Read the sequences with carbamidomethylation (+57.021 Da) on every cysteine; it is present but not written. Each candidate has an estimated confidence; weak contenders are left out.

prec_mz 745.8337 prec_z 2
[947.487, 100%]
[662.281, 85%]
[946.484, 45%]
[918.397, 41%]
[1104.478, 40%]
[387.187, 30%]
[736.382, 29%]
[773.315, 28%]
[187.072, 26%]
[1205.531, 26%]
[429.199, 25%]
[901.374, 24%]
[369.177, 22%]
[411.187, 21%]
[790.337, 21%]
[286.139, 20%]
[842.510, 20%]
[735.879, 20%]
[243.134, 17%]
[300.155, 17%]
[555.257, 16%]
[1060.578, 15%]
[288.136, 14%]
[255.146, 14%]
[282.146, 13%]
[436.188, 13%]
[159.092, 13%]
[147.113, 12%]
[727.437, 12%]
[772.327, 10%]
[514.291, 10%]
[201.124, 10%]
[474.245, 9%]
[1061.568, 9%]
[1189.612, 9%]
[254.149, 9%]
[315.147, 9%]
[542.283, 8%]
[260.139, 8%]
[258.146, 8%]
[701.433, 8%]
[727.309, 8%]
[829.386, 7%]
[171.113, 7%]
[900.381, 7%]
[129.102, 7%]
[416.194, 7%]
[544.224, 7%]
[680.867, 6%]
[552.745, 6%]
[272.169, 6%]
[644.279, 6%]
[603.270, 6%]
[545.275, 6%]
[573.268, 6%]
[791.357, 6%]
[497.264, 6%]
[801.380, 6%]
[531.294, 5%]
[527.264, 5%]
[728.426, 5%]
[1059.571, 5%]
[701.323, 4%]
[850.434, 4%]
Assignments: 129.10 (y1-H2O); 147.11 (y1); 159.09 (imm. W); 187.07 (b2); 201.12 (int(VT)); 258.15 (a3); 260.14 (int(TW-CO)); 286.14 (b3); 288.14 (int(TW)); 315.15 (int(WQ)); 369.18 (b4-H2O); 387.19 (b4); 416.19 (int(TWQ)); 436.19 (y3); 544.22 (y8-NH3 2+); 545.28 (a5); 552.75 (y8 2+); 555.26 (b5-H2O); 573.27 (b5); 603.27 (y9 2+); 644.28 (y5-H2O); 662.28 (y5); 701.32 (b6); 772.33 (y6-H2O); 773.32 (y6-NH3); 790.34 (y6); 829.39 (b7); 900.38 (y7-H2O); 901.37 (y7-NH3); 918.40 (y7); 1104.48 (y8); 1205.53 (y9)
What it could be:
#1 ADVTWQQPECEK (confidence 99%)
Chemical formula: C63H95N17O23S; Calculated mass: 1489.6507 Da; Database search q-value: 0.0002; Organism: Pristionchus pacificus; Observed mass: 1489.653 Da
Another precursor seems to contribute: EGLELPTSEEQKK, charge 2, m/z 744.38; its peaks: 300.16 (b3); 429.20 (b4); 542.28 (b5); 946.48 (y8); 1059.57 (y9)

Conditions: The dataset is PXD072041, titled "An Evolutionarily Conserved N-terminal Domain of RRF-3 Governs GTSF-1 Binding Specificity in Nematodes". The study's record names Caenorhabditis briggsae and Pristionchus pacificus. Protease for the digest: trypsin. Tandem mass spectra were obtained on Q Exactive Plus by means of HCD fragmentation.